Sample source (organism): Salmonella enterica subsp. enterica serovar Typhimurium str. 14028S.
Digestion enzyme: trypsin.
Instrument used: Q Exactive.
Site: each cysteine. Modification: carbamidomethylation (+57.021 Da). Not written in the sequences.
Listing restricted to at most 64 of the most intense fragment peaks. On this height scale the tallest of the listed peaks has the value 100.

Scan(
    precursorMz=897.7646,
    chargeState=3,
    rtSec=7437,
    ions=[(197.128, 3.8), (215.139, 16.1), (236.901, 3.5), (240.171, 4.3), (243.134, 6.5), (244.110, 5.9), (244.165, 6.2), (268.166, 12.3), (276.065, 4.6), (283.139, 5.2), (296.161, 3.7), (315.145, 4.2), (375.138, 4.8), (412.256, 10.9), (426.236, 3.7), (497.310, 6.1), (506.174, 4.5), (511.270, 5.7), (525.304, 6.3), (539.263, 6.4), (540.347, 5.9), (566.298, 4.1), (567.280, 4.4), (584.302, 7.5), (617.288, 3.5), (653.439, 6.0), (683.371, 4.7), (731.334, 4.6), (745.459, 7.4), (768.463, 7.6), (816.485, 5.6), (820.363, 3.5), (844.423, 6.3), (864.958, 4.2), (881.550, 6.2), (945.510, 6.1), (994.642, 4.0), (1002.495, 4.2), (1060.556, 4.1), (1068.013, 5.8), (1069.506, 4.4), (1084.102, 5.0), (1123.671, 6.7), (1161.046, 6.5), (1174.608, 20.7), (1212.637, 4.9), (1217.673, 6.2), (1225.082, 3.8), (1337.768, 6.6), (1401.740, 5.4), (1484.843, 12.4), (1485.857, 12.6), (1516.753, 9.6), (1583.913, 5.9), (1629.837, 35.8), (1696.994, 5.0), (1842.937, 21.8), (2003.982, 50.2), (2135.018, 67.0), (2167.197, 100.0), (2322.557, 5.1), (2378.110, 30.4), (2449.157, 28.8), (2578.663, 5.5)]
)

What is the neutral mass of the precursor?
Subtract 1.00728 from the m/z and multiply the result by 3: 2690.272 Da.

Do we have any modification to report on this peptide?
The answer is no.

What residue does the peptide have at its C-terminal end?
The residue is lysine (K).

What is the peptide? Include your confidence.
ELAGWMCDVLDNINDEATIERVK (confident)

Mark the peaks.
* 215.139 = a2
* 243.134 = b2
* 244.110 = internal-GW
* 276.065 = internal-CD
* 296.161 = b3-18
* 315.145 = internal-AGW
* 506.174 = internal-MCDV
* 539.263 = b5-18
* 745.459 = y6
* 816.485 = y7
* 864.958 = y15^2
* 1002.495 = y17^2
* 1060.556 = y9
* 1068.013 = y18^2
* 1161.046 = y19^2
* 1174.608 = y10
* 1225.082 = y21^2
* 1401.740 = y12
* 1516.753 = y13
* 1629.837 = y14
* 2003.982 = y17
* 2135.018 = y18
* 2378.110 = y20
* 2449.157 = y21
Apparently also in the isolation window: TGVPGIPANSTLVFDVELLDIKPAPK, 3+, precursor 897.84. Ions: y2 244.165, y4 412.256, b6 525.304, y5 540.347, y6 653.439, y7 768.463, y8 881.550, y10 1123.671, y12 1337.768, y13 1484.843, y14 1583.913, y15 1696.994, y20 2167.197